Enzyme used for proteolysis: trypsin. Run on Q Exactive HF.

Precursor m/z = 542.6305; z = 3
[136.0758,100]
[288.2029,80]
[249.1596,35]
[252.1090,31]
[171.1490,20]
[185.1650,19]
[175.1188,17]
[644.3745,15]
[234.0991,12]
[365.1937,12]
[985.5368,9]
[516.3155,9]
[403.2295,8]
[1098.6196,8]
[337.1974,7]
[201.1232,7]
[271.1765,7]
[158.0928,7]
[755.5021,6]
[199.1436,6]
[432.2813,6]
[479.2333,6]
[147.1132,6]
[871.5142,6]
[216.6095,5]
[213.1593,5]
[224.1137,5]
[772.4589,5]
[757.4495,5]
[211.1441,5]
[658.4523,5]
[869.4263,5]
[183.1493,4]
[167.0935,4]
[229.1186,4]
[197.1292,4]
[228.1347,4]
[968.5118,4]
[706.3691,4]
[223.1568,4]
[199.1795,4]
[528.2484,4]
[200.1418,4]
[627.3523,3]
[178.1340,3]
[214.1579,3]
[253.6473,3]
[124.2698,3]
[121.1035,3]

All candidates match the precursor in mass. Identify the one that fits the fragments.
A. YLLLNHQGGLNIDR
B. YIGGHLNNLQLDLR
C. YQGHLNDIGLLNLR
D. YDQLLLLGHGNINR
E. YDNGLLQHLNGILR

B: YIGGHLNNLQLDLR.

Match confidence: confident, 99%
Assigned peaks: 136.0758 [imm(Y)], 158.0928 [y1-NH3], 175.1188 [y1], 201.1232 [internal LD-CO], 228.1347 [internal LN], 229.1186 [internal LD], 249.1596 [a2], 252.1090 [internal GGH], 271.1765 [y2-NH3], 288.2029 [y2], 365.1937 [internal HLN], 403.2295 [y3], 479.2333 [internal HLNN], 516.3155 [y4], 528.2484 [b5], 627.3523 [y5-NH3], 644.3745 [y5], 757.4495 [y6], 869.4263 [b8], 871.5142 [y7], 968.5118 [y8-NH3], 985.5368 [y8], 1098.6196 [y9]